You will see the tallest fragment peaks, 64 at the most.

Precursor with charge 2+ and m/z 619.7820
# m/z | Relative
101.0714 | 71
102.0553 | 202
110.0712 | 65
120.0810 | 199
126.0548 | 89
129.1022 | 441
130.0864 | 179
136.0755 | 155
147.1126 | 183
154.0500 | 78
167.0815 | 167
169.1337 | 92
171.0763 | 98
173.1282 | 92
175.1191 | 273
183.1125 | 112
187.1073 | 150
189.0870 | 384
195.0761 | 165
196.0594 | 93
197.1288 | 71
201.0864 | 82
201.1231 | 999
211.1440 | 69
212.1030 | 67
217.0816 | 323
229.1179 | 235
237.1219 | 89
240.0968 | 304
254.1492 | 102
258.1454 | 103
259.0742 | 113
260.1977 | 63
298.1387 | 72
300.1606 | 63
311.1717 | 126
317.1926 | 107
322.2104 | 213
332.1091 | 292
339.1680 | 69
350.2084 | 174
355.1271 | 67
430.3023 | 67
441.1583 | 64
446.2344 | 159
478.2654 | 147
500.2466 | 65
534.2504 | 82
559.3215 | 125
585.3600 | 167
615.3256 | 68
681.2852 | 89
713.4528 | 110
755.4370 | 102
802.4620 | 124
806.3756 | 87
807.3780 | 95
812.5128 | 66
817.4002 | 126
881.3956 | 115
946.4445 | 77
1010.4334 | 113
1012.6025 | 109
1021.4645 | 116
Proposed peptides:
1. DIESLM(ox)SEGNK | 0.99
Mods: oxidation on M6
Formula: C49H83N13O22S
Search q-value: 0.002
Order not fixed by the main ion series: D1-I2, S4-L5, S7-N10
Labelled peaks: {"102.0553": "E immonium", "129.1022": "y_1-H2O", "130.0864": "y_1-NH3", "147.1126": "y_1", "201.1231": "a_2", "229.1179": "b_2", "534.2504": "y_5", "681.2852": "y_6", "817.4002": "y_8-CH4SO", "881.3956": "y_8", "946.4445": "y_9-CH4SO"}

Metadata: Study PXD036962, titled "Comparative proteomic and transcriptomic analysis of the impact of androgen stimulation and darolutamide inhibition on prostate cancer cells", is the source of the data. organism=Homo sapiens. Sample details: strain: VCaP; material: prostate cancer cell line. Proteolysis was carried out with trypsin. These are HCD spectra acquired on Q Exactive Plus.